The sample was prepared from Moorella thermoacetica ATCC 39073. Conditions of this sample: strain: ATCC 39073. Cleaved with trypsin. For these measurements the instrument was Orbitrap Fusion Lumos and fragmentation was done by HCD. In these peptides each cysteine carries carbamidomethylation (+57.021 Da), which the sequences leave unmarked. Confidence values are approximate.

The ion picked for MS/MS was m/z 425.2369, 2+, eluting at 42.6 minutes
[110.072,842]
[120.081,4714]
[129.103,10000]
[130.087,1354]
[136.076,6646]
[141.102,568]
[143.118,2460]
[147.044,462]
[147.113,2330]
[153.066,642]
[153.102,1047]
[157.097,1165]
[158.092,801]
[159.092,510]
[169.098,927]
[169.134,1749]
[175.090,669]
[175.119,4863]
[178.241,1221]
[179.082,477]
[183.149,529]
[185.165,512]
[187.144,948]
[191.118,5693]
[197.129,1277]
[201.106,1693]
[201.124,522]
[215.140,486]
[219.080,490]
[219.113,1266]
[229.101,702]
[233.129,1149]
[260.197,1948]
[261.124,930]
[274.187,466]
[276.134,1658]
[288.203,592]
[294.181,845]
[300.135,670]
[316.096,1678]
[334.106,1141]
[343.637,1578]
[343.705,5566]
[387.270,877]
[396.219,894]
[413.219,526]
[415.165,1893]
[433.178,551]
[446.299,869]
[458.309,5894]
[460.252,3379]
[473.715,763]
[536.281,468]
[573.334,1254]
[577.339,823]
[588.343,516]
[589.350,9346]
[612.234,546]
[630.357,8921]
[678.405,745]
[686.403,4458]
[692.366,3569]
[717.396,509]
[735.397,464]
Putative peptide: YPMALVR
Confidence: 99%
Modified residues: none
Theoretical neutral mass: 848.4578 Da
Mass error: +1.6 ppm
Bonds covered: 6 of 6
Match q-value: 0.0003
Assigned peaks:
- 175.119: y1
- 274.187: y2
- 387.270: y3
- 458.309: y4
- 589.350: y5
- 686.403: y6
- 343.705: y6++
- 261.124: b2
- 158.092: y1-NH3
- 233.129: a2
- 300.135: internal-PMA
- 413.219: internal-PMAL
- 136.076: immonium Y